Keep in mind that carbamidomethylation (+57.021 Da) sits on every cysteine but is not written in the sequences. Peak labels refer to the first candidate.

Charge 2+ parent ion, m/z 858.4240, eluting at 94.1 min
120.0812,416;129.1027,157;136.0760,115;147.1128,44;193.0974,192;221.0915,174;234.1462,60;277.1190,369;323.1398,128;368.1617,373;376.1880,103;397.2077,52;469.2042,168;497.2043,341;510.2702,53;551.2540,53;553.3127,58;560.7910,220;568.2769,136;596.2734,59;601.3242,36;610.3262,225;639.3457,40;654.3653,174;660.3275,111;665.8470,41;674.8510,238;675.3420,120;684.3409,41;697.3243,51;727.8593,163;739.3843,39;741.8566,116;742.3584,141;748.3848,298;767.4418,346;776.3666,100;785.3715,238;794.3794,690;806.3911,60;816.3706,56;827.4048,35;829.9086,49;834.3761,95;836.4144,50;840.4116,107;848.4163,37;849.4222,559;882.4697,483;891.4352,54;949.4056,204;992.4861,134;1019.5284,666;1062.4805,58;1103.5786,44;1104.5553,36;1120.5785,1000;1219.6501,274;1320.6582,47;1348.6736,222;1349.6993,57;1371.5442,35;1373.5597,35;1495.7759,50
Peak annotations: y1 147.1128, y2 234.1462, y3 397.2077, y4 553.3127, y5 654.3653, y6 767.4418, y7 882.4697, y8 1019.5284, y8++ 510.2702, y9 1120.5785, y9++ 560.7910, y10 1219.6501, y10++ 610.3262, y11 1348.6736, y11++ 674.8510, y12 1495.7759, y12++ 748.3848, y13++ 829.9086, b2 221.0915, b3 368.1617, b4 497.2043, b5 596.2734, b6 697.3243, b7 834.3761, b8 949.4056, b9 1062.4805, b11++ 660.3275, b12++ 741.8566, b13++ 785.3715, y1-H2O 129.1027, y10-H2O++ 601.3242, y11-H2O++ 665.8470, y12-H2O++ 739.3843, b7-H2O 816.3706, b13-H2O++ 776.3666, a2 193.0974, a5 568.2769, parent-H2O++ 849.4222, internal-FE 277.1190, internal-FEV 376.1880, imm(F) 120.0812, imm(Y) 136.0760, b12++ 13C 742.3584
Top hit: GYFEVTHDITRYSK
ID confidence: 99%
Calculated mass: 1714.8315 Da; Bond coverage: 13 of 13; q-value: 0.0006; Measured neutral mass: 1714.833 Da; Termini: one end was not made by the enzyme; Order not shown by the fragments: none

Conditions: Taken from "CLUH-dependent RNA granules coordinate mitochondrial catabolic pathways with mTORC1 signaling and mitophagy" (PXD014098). Source species: Mus musculus. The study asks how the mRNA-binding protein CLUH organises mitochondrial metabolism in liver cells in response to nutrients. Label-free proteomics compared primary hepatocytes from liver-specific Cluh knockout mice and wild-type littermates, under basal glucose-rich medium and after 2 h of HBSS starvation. Recorded for this sample: material: primary hepatocytes; genotype: liver-specific Cluh knockout. The proteins underwent trypsin digestion. Fragmentation: HCD; instrument: Q Exactive.